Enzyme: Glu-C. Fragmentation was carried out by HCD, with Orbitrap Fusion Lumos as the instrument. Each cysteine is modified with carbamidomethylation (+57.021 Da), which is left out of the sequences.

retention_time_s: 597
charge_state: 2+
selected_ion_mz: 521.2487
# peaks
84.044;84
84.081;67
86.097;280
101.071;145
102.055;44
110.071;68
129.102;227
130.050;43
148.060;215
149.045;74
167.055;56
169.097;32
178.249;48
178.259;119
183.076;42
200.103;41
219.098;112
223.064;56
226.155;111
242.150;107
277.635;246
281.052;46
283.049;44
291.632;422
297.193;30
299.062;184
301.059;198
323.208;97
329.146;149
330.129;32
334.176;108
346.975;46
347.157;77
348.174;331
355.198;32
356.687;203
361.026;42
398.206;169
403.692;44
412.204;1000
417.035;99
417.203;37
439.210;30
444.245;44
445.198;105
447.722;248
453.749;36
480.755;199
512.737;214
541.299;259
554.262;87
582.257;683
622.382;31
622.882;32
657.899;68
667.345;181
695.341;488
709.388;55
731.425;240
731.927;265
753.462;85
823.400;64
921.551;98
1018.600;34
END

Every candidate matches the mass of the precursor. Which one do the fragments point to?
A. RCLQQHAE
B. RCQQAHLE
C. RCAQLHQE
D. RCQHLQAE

D
The counts of b and y ions that match are 5 for A, 4 for B, 2 for C and 11 for D.

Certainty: secure
Ion assignments:
  412.204 b6++
  582.257 b4
  695.341 b5
  291.632 b4++
  348.174 b5++
  86.097 imm. L/I
  447.722 b7++
  148.060 y1
  512.737 precursor-NH3++
  667.345 a5
  329.146 y3-H2O
  101.071 imm. Q
  219.098 y2
  242.150 int LQ
  445.198 b3
  554.262 a4
  84.044 imm. E-H2O
  347.157 y3
  110.071 imm. H
  823.400 b6
  403.692 b6-NH3++
  102.055 imm. E
  130.050 y1-H2O
  200.103 int QA
  417.203 a3
  330.129 y3-NH3
  439.210 b7-NH3++